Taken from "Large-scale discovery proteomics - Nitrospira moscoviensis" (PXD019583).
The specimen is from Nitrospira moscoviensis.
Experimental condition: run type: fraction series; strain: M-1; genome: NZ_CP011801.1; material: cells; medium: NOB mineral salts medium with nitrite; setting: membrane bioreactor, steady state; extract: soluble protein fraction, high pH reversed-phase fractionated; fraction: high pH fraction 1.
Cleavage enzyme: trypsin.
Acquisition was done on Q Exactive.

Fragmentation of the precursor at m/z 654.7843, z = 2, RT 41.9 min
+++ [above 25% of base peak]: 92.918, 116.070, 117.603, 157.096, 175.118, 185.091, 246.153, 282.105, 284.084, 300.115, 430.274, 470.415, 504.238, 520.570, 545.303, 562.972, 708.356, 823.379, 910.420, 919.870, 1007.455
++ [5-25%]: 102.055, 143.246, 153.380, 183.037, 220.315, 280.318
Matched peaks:
- a1, 102.055
- PS-CO internal, 157.096
- y1, 175.118
- PS internal, 185.091
- y2, 246.153
- DPS-H2O internal, 282.105
- b3-H2O, 284.084
- DPS internal, 300.115
- y4, 430.274
- y9 2+, 504.238
- y5, 545.303
- y6, 708.356
- y7, 823.379
- y8, 910.420
First choice: EGDPSDYDALAR
Confidence: 99%
Modified residues: none
Chemical formula: C54H81N15O23
Monoisotopic mass: 1307.5630 Da
Mass error: -6.8 ppm
Share of listed intensity explained: 67%
Source protein: Glucose-6-phosphate 1-dehydrogenase (zwf2, A0A0K2GC32)
Taxon: Nitrospira moscoviensis
Precursor neutral mass: 1307.554 Da